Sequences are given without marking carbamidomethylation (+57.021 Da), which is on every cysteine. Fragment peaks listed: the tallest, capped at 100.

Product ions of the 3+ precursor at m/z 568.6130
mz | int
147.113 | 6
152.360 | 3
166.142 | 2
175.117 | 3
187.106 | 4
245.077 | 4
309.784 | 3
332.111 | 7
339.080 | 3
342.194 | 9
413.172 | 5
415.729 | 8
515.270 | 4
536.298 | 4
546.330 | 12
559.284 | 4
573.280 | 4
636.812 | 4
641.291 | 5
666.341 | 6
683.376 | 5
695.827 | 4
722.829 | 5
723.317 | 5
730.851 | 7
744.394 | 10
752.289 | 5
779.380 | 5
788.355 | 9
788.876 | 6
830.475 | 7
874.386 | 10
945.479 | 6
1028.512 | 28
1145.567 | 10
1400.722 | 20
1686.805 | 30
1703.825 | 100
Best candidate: KDESVAEDFHGTQIK
Confidence: confident, 99%
Modified residues: none | Mass error: +0.6 ppm | Share of listed intensity explained: 55% | Backbone bonds with an ion: 10 of 14 | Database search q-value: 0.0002 | Order not fixed by the main ion series: S4-V5, A6-E7, G11-Q13
Peaks accounted for: y1+ 147.113 | int DES 332.111 | y6++ 342.194 | y7++ 415.729 | y5+ 546.330 | y10++ 573.280 | y12++ 666.341 | y6+ 683.376 | b13++ 722.829 | y13++ 730.851 | y14++ 788.355 | b8+ 874.386 | y8+ 945.479 | y10+ 1145.567 | precursor+ 1703.825

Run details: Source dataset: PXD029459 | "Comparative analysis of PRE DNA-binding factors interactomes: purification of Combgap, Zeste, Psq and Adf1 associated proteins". The sample was sourced from Drosophila melanogaster. Peptides were produced with trypsin as the protease. Data were collected on Orbitrap Fusion Lumos.